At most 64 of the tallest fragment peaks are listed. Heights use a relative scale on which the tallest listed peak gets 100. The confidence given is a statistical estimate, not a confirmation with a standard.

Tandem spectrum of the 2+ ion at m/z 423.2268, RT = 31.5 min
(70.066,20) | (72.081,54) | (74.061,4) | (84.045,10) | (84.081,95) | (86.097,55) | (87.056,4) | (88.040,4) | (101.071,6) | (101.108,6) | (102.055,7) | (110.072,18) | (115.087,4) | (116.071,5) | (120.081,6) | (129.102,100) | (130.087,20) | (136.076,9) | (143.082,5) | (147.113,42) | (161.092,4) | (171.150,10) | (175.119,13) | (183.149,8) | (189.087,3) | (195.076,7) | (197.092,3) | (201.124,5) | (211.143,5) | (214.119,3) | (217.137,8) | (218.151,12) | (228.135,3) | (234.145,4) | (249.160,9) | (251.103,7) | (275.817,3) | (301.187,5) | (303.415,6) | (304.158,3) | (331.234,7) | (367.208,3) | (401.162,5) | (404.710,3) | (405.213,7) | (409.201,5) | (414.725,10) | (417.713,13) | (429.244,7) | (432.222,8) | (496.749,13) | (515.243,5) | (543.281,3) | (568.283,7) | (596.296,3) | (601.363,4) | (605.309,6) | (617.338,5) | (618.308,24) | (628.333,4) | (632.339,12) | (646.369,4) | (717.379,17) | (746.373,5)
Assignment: VNSLQER
P(correct): 80%
Also possible: AAAREEAK (5%)
The fragments do not clearly separate these candidates.
Fragment ions (top candidate):
ion	m/z
y1 +R	175.12
y2 +E	304.16
y3 +Q	432.22
y5 +SL	632.34
y6 +N	746.37
b2 +VN	214.12
b2-NH3	197.09
imm(V)	72.08
imm(E-H2O)	84.05
imm(L/I)	86.10
imm(N)	87.06
imm(Q)	101.07
imm(E)	102.06

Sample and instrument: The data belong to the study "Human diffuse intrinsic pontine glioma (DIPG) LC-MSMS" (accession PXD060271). The specimen is from Homo sapiens. Peptides were produced with trypsin as the protease. Spectra were recorded on Q Exactive HF using HCD fragmentation.